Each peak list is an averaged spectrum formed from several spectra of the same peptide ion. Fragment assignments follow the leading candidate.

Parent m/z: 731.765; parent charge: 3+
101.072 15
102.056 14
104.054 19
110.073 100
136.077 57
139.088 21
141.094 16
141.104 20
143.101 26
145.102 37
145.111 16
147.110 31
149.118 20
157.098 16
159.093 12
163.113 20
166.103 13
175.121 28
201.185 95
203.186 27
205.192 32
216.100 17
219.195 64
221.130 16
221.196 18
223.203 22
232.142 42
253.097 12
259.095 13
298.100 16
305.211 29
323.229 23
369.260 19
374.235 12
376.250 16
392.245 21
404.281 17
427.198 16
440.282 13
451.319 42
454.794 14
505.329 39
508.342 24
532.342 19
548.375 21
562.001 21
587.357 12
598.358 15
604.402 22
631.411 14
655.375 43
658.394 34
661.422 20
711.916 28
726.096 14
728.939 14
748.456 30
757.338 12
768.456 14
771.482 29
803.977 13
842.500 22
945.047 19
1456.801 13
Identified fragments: 175.12 y1 +R, 232.14 y2 +G, 587.36 y5 +LLE, 658.39 y6 +A, 771.48 y7 +L, 1456.80 y14, 369.26 b1++ +[iTRAQ8plex]-K[iTRAQ8plex], 454.79 b3++ +GN, 505.33 b4++ +T, 598.36 b6++ +GE, 655.38 b7++ +N, 711.92 b8++ +L, 768.46 b9++ +L, 803.98 b10++ +A, 726.10 precursor-NH3+++, 102.06 imm(E), 305.21 intact tag
Call: [iTRAQ8plex]-K[iTRAQ8plex]GNTGENLLALLEGR
P(correct): 99%
Modifications: an iTRAQ 8-plex tag on the N-terminus and an iTRAQ 8-plex tag on K1 | Calculated mass: 2192.2738 Da | Explained intensity: 25% | Bond coverage: 10 of 14 | Protein: Small ribosomal subunit protein uS4 (rpsD, P0A7V8) | Protein positions: 83-97 | Organism: Escherichia coli | Order not fixed by the main ion series: G2-N3, G5-E6, L11-E13

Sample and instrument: The biological source of the sample is Escherichia coli. Fragmentation mode: HCD.